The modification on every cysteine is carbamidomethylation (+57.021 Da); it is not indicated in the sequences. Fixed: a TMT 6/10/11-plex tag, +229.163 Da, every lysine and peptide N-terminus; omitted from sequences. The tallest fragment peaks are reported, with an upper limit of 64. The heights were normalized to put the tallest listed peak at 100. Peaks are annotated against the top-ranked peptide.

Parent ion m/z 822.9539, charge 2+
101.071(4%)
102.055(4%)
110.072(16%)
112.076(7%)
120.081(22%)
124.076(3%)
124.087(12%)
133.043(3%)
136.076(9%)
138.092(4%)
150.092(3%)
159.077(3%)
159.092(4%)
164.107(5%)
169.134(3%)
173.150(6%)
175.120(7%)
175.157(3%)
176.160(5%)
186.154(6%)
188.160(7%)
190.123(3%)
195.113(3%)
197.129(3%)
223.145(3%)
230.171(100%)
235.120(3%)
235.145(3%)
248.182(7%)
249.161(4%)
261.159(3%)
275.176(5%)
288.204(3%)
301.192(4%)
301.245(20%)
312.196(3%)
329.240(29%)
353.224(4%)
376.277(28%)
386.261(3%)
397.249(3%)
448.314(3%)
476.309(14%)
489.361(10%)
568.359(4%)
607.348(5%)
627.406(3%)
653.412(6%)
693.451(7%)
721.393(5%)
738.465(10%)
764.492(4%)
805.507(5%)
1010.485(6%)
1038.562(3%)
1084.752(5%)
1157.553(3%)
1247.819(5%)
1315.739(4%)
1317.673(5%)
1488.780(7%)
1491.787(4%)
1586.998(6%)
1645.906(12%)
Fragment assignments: imm(F) 120.081; imm(C(cam)) 133.043; whole tag 230.171; a1 301.245; b1 329.240; y1 376.277; a2 448.314; b2 476.309; y2 489.361; b3 607.348; y4 693.451; b4 721.393; y5 764.492; y7 1038.562
Best candidate: VFMNCAGFLK - 99%
Mods: only the fixed ones | Formula: C70[13C]8H123N15[15N]2O17S2 | Theoretical neutral mass: 1643.8933 Da | Explained intensity: 50% | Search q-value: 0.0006 | Source protein: Transcription elongation factor SPT6 (SUPT6H, Q7KZ85) | Taxon: Homo sapiens | Neutral mass: 1643.893 Da | Residues the ladder does not order: G7-F8

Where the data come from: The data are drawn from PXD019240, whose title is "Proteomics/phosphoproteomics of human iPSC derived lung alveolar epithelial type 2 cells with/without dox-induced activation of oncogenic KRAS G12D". organism=Homo sapiens. Conditions of this sample: strain: iPSC line with NKX2-1 GFP and SFTPC tdTomato reporters; material: iPSC-derived alveolar epithelial type 2 cells; genotype: doxycycline-inducible KRAS G12D in AAVS1; extract: whole proteome; tmt mix: doxycycline vs vehicle. The digest was prepared with trypsin. The peptides were measured on Q Exactive HF-X. The software merged each recognised isotope cluster into one peak at charge 1.